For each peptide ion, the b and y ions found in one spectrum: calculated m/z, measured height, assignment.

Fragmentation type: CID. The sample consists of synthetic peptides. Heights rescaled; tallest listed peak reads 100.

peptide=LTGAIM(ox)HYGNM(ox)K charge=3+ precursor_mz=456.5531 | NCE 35
[147.1128, 1](y1) [204.5992, 1](y3^2) [215.1390, 10](b2) [272.1605, 1](b3) [294.1482, 1](y2)
[314.6416, 1](y5^2) [343.1976, 1](b4) [370.6916, 1](b7^2) [383.1711, 1](y6^2) [408.1911, 1](y3)
[452.2233, 1](b8^2) [456.6888, 1](y7^2) [465.2126, 1](y4) [480.7340, 1](b9^2) [513.2308, 4](y8^2)
[537.7555, 1](b10^2) [548.7493, 2](y9^2) [577.2601, 100](y10^2) [603.3171, 1](b6) [611.2732, 1](b11^2)
[627.7839, 28](y11^2) [628.2759, 28](y5) [740.3760, 1](b7) [765.3348, 1](y6) [912.3702, 1](y7)
[1025.4543, 1](y8)

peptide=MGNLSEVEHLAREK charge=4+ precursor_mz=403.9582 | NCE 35
[147.1128, 1](y1) [168.4361, 1](y4^3) [189.0692, 4](b2) [206.1308, 1](y5^3) [216.6319, 1](y3^2)
[252.1505, 9](y4^2) [276.1554, 1](y2) [294.8312, 1](y7^3) [303.1122, 9](b3) [308.6925, 3](y5^2)
[327.8541, 16](y8^3) [370.8683, 4](y9^3) [377.2219, 9](y6^2) [416.1962, 14](b4) [437.5736, 8](y11^3)
[441.7432, 26](y7^2) [446.5592, 1](b12^3) [475.5879, 10](y12^3) [489.5734, 30](b13^3) [491.2774, 53](y8^2)
[503.2282, 3](b5) [503.2936, 3](y4) [555.7661, 100](b10^2) [555.7988, 100](y9^2) [591.2846, 1](b11^2)
[599.3148, 53](y10^2) [616.3777, 2](y5) [632.2708, 5](b6) [655.8568, 26](y11^2) [669.3351, 1](b12^2)
[712.8782, 1](y12^2) [731.3392, 1](b7) [733.8564, 1](b13^2) [741.3890, 1](y13^2) [753.4366, 1](y6)
[860.3818, 1](b8) [882.4792, 1](y7) [1110.5248, 1](b10) [1110.5902, 1](y9)

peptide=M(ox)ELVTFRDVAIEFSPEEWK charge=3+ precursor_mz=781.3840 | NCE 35
[277.0853, 7](b2) [296.1423, 2](y4^2) [333.1921, 11](y2) [344.6687, 3](y5^2) [388.1847, 3](y6^2)
[390.1693, 18](b3) [447.2311, 4](b7^2) [462.2347, 7](y3) [489.2378, 10](b4) [504.7446, 12](b8^2)
[526.2402, 6](y8^2) [554.2788, 20](b9^2) [582.7822, 15](y9^2) [589.7974, 37](b10^2) [590.2854, 32](b5)
[591.2773, 13](y4) [618.3008, 9](y10^2) [646.3394, 45](b11^2) [688.3301, 62](y5) [710.8607, 100](b12^2)
[725.3484, 17](y12^2) [737.3538, 16](b6) [775.3621, 18](y6) [803.3990, 12](y13^2) [827.9109, 37](b14^2)
[876.9332, 17](y14^2) [893.4550, 9](b7) [922.4305, 100](y7) [927.4570, 67](y15^2) [940.9586, 6](b16^2)
[976.9913, 70](y16^2) [1005.4799, 20](b17^2) [1008.4819, 10](b8) [1033.5333, 46](y17^2) [1051.4731, 81](y8)
[1098.0546, 2](y18^2) [1098.5195, 23](b18^2) [1107.5503, 21](b9) [1164.5571, 23](y9) [1178.5874, 29](b10)
[1235.5942, 14](y10) [1291.6715, 12](b11) [1334.6627, 1](y11) [1420.7141, 2](b12) [1449.6897, 1](y12)
[1567.7825, 1](b13) [1654.8146, 1](b14) [1952.9752, 1](y16)